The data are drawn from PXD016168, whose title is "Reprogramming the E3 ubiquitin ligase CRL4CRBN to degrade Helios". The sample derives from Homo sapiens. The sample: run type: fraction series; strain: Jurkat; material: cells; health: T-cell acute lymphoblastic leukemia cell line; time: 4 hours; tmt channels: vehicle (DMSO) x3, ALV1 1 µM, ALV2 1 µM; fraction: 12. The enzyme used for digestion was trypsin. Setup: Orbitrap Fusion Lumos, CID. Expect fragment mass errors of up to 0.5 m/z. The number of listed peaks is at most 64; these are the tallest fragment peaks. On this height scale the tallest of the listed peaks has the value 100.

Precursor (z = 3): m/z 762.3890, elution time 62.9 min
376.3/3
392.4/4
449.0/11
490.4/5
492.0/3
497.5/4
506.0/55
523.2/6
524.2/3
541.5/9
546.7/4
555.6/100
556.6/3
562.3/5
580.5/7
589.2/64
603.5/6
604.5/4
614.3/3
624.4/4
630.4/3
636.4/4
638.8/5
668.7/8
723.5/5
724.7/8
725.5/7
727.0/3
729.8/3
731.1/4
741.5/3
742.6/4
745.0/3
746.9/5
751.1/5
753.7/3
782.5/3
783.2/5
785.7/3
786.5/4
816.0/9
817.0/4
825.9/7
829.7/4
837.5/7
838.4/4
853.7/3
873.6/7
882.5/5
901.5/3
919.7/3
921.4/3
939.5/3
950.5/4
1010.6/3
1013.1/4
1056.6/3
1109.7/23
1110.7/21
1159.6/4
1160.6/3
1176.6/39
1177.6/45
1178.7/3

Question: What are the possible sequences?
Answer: (tmt)-HQSSNLNVPELNSINM(ox)SR (99%)

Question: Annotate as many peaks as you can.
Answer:
  449.0 b6²⁺
  506.0 b7²⁺
  523.2 y4
  555.6 b8²⁺
  589.2 y10²⁺
  636.4 y5
  723.5 y6
  724.7 b11²⁺
  837.5 y7
  838.4 y7 M+1
  950.5 y8
  1010.6 b7
  1109.7 b8
  1176.6 y10

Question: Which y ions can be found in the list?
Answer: y4, y5, y6, y7, y8 and y10.

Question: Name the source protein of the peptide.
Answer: Ran-binding protein 9 (RANBP9, Q96S59), residues 532 to 549.

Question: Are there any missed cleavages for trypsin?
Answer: None were missed.